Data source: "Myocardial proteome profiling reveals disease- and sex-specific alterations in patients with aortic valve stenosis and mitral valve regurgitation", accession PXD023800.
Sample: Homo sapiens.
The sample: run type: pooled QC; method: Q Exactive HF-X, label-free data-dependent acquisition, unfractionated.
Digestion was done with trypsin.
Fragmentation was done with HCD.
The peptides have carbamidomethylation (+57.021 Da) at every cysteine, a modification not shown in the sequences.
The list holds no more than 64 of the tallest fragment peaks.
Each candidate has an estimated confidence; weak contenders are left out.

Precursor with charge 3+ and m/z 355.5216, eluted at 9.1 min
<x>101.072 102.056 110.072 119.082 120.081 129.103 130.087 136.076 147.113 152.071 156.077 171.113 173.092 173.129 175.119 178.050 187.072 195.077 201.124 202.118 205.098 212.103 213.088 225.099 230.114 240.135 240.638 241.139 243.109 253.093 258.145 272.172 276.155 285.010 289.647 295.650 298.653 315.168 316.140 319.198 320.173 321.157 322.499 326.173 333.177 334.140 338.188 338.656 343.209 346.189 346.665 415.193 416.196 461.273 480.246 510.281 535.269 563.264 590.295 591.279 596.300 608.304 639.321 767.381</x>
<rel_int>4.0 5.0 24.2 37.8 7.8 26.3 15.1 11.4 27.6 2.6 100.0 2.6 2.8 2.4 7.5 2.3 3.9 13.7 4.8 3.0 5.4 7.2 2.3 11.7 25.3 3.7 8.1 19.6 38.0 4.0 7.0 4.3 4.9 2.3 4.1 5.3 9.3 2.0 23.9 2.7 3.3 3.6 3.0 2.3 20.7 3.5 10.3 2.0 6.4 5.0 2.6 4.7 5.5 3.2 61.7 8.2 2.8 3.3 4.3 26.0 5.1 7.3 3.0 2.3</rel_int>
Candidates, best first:
1. VPTQEPTHR (prob. 0.90)
Elemental formula: C45H73N15O15 | Precursor error: +1.8 ppm | Backbone bonds with an ion: 5 of 8 | Protein's organism: Homo sapiens | Measured neutral mass: 1063.543 Da | Order taken from the database: P2-T3, P6-H8
Interpreted peaks: 101.072 Imm-Q | 102.056 Imm-E | 110.072 Imm-H | 175.119 y1 | 322.499 y8(3+) | 510.281 y4 | 639.321 y5 | 767.381 y6